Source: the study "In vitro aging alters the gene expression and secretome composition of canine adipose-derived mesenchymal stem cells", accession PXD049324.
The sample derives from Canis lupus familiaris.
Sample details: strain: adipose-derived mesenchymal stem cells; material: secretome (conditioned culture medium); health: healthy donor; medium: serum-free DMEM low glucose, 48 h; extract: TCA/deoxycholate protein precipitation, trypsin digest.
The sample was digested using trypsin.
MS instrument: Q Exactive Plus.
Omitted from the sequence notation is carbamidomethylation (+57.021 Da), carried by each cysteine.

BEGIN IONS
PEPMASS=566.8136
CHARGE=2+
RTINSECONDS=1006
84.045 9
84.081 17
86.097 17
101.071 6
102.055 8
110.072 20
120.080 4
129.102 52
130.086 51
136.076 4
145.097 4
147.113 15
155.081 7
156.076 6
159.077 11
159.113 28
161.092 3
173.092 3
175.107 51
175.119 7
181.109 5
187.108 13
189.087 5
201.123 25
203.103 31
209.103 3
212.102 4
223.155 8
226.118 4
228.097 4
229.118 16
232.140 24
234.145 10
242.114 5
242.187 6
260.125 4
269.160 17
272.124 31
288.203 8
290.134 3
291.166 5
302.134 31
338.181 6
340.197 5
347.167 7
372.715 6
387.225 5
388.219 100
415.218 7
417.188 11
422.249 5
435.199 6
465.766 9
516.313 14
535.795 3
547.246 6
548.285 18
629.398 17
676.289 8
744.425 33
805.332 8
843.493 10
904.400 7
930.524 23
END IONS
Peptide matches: {"TTSVDLKPGSK": "almost certain"}
Calculated monoisotopic mass: 1131.6136 Da; Error: -0.8 ppm; Cleavages seen: 9 of 10; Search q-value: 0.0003; Stretches of unproven order: none
Fragment annotation: 84.081: imm(K-17); 86.097: imm(L/I); 129.102: y1-18; 130.086: y1-17; 147.113: y1; 155.081: internal-PG; 159.113: internal-SV-28; 161.092: internal-TS-28; 175.107: a2; 187.108: internal-SV; 189.087: internal-TS; 201.123: internal-DL-28; 203.103: b2; 229.118: internal-DL; 234.145: y2; 242.114: internal-PGS; 242.187: internal-LK; 272.124: b3-18; 290.134: b3; 291.166: y3; 302.134: internal-SVD; 372.715: y7^2; 388.219: y4; 415.218: internal-SVDL; 422.249: y8^2; 465.766: y9^2; 516.313: y5; 629.398: y6; 744.425: y7; 843.493: y8; 930.524: y9